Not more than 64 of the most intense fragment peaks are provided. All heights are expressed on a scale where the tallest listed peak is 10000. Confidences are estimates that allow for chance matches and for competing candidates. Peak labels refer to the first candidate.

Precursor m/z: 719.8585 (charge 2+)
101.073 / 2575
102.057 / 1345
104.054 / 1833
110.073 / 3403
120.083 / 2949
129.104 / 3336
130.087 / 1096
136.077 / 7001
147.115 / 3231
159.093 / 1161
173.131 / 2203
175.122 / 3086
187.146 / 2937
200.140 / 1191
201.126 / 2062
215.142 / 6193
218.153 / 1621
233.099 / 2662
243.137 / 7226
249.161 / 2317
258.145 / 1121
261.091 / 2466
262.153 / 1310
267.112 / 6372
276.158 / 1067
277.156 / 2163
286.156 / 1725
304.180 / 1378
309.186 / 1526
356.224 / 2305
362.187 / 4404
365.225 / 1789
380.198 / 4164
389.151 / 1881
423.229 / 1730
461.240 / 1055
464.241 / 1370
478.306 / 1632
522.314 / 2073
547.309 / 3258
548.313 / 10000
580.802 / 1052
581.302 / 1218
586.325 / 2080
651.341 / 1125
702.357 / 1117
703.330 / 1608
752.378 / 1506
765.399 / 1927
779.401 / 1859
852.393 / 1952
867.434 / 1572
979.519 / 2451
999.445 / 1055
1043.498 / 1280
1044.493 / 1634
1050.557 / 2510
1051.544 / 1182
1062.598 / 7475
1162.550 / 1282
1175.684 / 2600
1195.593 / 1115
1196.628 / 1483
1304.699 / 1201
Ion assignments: y1+ 147.115, y2+ 276.158, y3+ 423.229, y6+ 779.401, y8+ 979.519, y9+ 1050.557, b2+ 261.091, b3+ 389.151, y1-H2O+ 129.104, y1-NH3+ 130.087, y2-H2O+ 258.145, y10-H2O++ 580.802, y10-NH3++ 581.302, b9-NH3+ 999.445, a2+ 233.099, imm. Q 101.073, imm. E 102.057, imm. M 104.054, imm. F 120.083
First choice: MQ(deam)QASLNLEFEK
Conf.: 0.99
Modified residues: deamidation on Q2
Calculated mass: 1437.6810 Da
Bonds covered: 7 of 11
Organism: Carnobacterium maltaromaticum
Precursor neutral mass: 1437.702 Da

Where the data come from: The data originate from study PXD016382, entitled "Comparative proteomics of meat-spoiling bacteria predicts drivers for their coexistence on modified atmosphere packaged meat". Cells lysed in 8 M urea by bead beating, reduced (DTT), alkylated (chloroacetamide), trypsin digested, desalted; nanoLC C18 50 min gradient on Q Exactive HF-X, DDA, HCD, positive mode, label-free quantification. The proteins were cleaved with trypsin. Note that the data were acquired on Q Exactive HF-X with HCD fragmentation.